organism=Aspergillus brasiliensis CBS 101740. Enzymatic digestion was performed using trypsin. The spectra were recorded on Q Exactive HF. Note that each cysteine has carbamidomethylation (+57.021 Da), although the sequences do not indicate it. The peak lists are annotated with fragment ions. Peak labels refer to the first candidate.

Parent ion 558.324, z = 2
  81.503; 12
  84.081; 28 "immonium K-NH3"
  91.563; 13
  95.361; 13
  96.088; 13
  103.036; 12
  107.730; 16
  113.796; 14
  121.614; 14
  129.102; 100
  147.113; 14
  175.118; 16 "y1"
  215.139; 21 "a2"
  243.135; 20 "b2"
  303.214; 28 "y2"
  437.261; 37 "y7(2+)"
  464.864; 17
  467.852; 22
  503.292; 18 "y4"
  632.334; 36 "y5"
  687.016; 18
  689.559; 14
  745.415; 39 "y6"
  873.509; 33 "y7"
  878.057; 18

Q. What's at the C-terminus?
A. Residue: arginine (R).

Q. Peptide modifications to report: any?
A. No.

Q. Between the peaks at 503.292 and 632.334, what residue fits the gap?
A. The interval measures 129.042 and matches glutamate (E), residue mass 129.043.

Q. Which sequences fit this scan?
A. LEKLEAEKR
Conf.: very strong, 99%